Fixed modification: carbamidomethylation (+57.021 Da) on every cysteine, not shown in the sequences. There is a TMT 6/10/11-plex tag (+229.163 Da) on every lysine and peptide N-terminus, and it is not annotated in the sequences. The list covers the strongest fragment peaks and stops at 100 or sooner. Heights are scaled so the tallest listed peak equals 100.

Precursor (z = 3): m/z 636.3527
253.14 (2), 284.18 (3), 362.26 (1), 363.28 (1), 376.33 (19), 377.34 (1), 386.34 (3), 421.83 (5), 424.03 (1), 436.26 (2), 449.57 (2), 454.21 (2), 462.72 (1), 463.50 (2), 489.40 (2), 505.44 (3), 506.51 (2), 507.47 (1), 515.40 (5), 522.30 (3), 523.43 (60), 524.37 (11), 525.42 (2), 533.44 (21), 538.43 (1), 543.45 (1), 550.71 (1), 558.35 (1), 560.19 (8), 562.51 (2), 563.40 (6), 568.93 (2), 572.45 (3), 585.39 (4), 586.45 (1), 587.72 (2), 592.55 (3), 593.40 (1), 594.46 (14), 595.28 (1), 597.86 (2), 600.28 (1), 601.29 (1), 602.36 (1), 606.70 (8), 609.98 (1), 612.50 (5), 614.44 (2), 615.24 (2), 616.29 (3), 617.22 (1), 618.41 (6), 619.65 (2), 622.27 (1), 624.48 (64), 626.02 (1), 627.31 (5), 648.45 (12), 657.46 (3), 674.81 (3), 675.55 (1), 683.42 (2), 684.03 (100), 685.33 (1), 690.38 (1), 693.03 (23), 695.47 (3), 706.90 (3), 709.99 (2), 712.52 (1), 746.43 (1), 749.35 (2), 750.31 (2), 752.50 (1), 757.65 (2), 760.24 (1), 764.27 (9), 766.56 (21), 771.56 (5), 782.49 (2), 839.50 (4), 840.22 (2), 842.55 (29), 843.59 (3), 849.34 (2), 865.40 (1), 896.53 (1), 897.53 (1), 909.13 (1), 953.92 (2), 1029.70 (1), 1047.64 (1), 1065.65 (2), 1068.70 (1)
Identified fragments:
mz,ion
376.33,y1 +K
523.43,y2 +F
594.46,y3 +A
695.47,y4 +T
839.50,y6 +GS
1065.65,y8 +PE
533.44,y8^2
568.93,y9^2 +A
585.39,b4
771.56,b5 +W
842.55,b6 +A
563.40,b9^2 +PEG
606.70,b10^2 +S
657.46,b11^2 +T
693.03,b12^2 +A
505.44,y2-H2O
648.45,b11-H2O^2
684.03,b12-H2O^2
560.19,y9-H2O^2 or y9-NH3^2
766.56,b13^2 or y12-H2O^2
377.34,y1+i
524.37,y2+i
586.45,b4+i
595.28,y3+i
843.59,b6+i
Interpretation: AGQVWAPEGSTAFK 99%
Error: +0.4 ppm; Share of listed intensity explained: 64%; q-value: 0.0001; Precursor neutral mass: 1906.036 Da; Residues whose order the peaks leave open: A1-V4, P7-E8

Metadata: Taxonomy: Homo sapiens. Recorded for this sample: run type: fraction series; strain: Jurkat; material: cells; health: T-cell acute lymphoblastic leukemia cell line; time: 4 hours; tmt channels: vehicle (DMSO) x3, ALV1 1 µM, ALV2 1 µM; fraction: 19. The digestion used trypsin. Fragmentation by CID; spectra measured on Orbitrap Fusion Lumos. Expect fragment mass errors of up to 0.5 m/z.